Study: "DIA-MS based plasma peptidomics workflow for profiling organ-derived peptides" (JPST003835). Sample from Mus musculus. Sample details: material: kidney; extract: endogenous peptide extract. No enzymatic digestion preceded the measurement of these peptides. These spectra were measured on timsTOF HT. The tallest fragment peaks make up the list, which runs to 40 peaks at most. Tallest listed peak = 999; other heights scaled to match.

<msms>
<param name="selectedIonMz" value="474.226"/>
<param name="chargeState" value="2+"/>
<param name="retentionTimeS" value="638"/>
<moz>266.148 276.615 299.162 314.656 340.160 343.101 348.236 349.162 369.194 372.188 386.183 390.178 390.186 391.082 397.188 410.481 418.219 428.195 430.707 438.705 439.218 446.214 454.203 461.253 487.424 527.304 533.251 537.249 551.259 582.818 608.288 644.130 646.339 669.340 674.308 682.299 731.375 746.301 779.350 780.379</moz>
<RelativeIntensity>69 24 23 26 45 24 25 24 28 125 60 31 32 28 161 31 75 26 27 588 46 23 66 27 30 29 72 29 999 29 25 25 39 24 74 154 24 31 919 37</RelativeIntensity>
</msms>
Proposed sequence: APPMPGGPHS, very strong
Chemical formula: C41H62N12O12S
Monoisotopic mass: 946.4331 Da
Protein: MAPK-interacting and spindle-stabilizing protein-like (Mapk1ip1l, Q8BH93)
Observed mass: 946.437 Da
Fragment assignments: 340.160 [y3] | 454.203 [y5] | 682.299 [y7] | 779.350 [y8] | 390.178 [y8^2+] | 438.705 [y9^2+] | 266.148 [b3] | 397.188 [b4] | 551.259 [b6] | 608.288 [b7] | 533.251 [b6-H2O] | 369.194 [a4] | 349.162 [GGPH internal] | 446.214 [PGGPH internal] | 537.249 [PPMPGG internal]